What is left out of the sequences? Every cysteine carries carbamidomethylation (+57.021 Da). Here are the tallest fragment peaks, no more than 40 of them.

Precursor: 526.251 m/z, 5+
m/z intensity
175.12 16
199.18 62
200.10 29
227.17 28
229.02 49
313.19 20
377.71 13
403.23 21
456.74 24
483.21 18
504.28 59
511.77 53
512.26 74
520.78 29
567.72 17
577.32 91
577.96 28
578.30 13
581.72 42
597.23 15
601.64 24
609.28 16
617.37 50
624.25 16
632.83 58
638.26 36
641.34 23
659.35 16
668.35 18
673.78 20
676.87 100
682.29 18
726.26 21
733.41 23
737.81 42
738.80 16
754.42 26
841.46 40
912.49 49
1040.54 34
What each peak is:
676.87 y12++
577.32 y10++
512.26 y9-NH3++
199.18 internal LL-CO
504.28 y4
632.83 y11-NH3++
511.77 y9-H2O++
617.37 y5
912.49 y8
737.81 b13++
581.72 b10++
841.46 y7
638.26 b11++
1040.54 y9
200.10 internal AQ
520.78 y9++
227.17 internal LL
577.96 y15+++
754.42 y6
601.64 y16+++
456.74 y8++
733.41 y13++
641.34 y11++
403.23 y3
726.26 b6
673.78 b12++
313.19 internal LAQ
668.35 y12-NH3++
175.12 y1
597.23 b5
377.71 y6++
Best hit: SNHEEEVADLLAQIQASHITVER + a calcium ion in place of two protons (+37.947 Da) (site open) (0.90)
Organism: Homo sapiens

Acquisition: The sample is from Homo sapiens. Protease for the digest: trypsin. Instrument and fragmentation method: Orbitrap Eclipse, HCD.